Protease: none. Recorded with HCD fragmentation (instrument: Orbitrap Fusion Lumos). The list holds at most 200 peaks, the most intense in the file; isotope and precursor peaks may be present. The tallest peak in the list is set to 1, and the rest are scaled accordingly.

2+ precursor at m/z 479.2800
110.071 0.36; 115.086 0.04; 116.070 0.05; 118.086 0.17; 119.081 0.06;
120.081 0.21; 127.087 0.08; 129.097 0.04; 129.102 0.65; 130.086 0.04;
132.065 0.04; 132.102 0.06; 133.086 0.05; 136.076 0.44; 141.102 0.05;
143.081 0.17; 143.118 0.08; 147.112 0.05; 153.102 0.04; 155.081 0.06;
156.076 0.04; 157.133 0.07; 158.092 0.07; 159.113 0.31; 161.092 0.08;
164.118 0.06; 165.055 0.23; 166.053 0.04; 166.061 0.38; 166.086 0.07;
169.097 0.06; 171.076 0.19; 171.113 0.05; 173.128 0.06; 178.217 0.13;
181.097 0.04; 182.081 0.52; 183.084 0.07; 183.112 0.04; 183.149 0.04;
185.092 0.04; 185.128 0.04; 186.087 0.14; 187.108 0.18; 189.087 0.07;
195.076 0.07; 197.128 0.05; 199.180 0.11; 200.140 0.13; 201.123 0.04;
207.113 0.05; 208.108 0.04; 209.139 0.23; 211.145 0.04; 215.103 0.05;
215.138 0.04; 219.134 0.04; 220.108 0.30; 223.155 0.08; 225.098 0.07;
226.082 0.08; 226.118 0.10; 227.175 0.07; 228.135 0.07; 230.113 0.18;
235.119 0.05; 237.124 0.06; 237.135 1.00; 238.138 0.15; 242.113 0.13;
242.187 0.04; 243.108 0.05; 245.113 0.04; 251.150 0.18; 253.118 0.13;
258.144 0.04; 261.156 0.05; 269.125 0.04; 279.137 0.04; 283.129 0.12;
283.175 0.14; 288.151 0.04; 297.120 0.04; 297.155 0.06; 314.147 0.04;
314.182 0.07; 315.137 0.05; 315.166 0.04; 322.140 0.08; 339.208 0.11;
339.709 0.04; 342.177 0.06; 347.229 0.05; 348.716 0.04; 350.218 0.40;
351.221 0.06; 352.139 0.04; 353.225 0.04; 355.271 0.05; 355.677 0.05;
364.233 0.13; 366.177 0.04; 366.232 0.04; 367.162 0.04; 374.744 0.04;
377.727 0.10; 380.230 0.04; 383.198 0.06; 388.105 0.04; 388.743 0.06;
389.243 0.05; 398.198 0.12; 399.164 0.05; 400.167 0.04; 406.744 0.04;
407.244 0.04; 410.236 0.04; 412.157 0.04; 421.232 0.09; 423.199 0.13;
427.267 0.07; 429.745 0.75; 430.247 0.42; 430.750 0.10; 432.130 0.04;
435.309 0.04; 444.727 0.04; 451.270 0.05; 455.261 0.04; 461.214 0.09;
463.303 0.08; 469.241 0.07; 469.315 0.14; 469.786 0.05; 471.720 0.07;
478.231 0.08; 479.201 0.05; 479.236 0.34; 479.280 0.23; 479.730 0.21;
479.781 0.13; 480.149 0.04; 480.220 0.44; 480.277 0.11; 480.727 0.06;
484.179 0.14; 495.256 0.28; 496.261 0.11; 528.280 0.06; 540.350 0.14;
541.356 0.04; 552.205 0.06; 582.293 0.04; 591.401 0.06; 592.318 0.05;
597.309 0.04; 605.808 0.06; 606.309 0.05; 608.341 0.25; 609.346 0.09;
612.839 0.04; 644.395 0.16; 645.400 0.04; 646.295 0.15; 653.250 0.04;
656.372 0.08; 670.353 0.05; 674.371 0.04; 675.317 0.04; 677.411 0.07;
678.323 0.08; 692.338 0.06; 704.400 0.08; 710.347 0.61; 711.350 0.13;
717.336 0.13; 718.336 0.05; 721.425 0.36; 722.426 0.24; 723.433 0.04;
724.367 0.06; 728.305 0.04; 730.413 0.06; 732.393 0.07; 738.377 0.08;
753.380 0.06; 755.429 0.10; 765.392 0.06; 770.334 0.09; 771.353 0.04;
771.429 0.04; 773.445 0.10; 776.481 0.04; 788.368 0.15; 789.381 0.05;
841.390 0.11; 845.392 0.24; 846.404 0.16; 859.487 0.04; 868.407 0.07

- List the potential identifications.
  1) VHLIKNAY (confidence 99%)

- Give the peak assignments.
  182.081 [y1], 253.118 [y2], 367.162 [y3], 495.256 [y4], 608.341 [y5], 721.425 [y6], 429.745 [y7++], 237.135 [b2], 350.218 [b3], 463.303 [b4], 591.401 [b5], 353.225 [b6++], 776.481 [b7], 388.743 [b7++], 704.400 [y6-NH3], 421.232 [y7-NH3++], 380.230 [b7-NH3++], 209.139 [a2], 435.309 [a4], 479.280 [prec++], 314.182 [int. KNA], 355.271 [int. LIK], 364.233 [int. HLI], 427.267 [int. IKNA], 469.315 [int. LIKN], 110.071 [imm(H)], 136.076 [imm(Y)], 183.084 [y1 iso1], 238.138 [b2 iso1], 351.221 [b3 iso1], 389.243 [b7++ iso1], 430.247 [y7++ iso1], 430.750 [y7++ iso2], 479.781 [prec++ iso1], 496.261 [y4 iso1], 609.346 [y5 iso1], 722.426 [y6 iso1], 723.433 [y6 iso2]